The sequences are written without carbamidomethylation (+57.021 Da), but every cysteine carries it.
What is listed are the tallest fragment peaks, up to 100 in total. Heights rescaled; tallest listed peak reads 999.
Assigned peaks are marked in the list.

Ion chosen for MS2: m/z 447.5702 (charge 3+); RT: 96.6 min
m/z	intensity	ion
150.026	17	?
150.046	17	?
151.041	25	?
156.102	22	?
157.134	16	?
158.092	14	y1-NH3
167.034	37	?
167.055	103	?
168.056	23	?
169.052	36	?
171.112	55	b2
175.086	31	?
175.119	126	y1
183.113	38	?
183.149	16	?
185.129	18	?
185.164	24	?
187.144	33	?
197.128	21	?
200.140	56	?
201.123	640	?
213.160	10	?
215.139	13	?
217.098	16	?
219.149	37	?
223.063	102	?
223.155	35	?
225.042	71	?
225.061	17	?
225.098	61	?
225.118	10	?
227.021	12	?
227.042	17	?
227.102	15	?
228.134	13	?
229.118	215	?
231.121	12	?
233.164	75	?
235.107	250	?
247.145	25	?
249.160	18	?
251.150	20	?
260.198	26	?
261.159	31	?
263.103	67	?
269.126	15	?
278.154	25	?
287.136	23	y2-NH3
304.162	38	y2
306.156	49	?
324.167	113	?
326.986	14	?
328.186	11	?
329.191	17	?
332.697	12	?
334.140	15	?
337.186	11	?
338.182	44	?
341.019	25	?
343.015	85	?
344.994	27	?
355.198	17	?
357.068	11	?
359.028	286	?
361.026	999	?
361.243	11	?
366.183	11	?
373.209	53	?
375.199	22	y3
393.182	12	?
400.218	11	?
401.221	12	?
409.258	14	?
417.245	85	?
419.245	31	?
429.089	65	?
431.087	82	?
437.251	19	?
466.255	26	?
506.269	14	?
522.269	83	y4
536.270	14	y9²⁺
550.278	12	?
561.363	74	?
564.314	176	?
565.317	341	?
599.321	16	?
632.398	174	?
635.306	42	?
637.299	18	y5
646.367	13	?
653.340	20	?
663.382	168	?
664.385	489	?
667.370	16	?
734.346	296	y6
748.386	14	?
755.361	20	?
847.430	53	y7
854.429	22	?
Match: GIVSHIPDFAER (prob. 0.90)
Molecular formula: C60H93N17O18; Monoisotopic mass: 1339.6884 Da; Explained intensity: 11%; Backbone bonds with an ion: 9 of 11; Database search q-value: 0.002; Taxon: Aquifex aeolicus; Order not fixed by the main ion series: G1-I2, S4-H5

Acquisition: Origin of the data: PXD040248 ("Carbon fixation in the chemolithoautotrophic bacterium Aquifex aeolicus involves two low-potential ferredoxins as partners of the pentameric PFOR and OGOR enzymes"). The sample derives from Aquifex aeolicus. Sample details: strain: VF5; material: cells; medium: SME mineral medium with thiosulfate under H2/CO2; time: late exponential phase; extract: total protein extract (5% SDS), S-Trap digestion. Proteins were digested with trypsin. Instrument: Q Exactive (fragmentation by HCD).